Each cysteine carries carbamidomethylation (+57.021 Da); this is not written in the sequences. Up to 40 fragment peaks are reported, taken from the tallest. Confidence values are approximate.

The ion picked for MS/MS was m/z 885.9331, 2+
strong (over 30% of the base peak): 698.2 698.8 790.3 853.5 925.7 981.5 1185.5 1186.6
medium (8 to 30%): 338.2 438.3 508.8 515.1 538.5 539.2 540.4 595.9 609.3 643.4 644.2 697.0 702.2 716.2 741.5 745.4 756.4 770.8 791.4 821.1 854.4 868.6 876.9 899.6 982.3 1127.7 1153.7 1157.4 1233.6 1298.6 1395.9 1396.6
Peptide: IFDPLGFGADEASLYR
Confidence in the match: 99%
Calculated mass: 1769.8625 Da | Intensity explained: 55% | Backbone bonds with an ion: 9 of 15 | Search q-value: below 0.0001 | Protein: Chlorophyll a-b binding protein, chloroplastic (AB1Y20_000613, A0AB34K8J2) | Position in protein: 91-106 | Neutral mass: 1769.852 Da
Peak assignments: 338.2: y2 +YR, 538.5: y4 +SL, 609.3: y5 +A, 853.5: y7 +DE, 981.5: y9 +GA, 1185.5: y11 +GF, 1298.6: y12 +L, 1395.9: y13 +P, 698.2: y13++, 643.4: b6, 790.3: b7 +F, 1233.6: b12, 876.9: prec-H2O++, 791.4: b7 isotope, 854.4: y7 isotope, 1186.6: y11 isotope

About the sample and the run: The sample under study is from Prymnesium parvum. The sample: strain: 12B1; material: lyophilized cell pellet; extract: tryptic peptides (urea/SDS lysate). The digestion used trypsin. The measurements used Orbitrap Fusion as the mass spectrometer and CID for fragmentation. Low-resolution MS/MS; allow 0.5 m/z on fragment masses.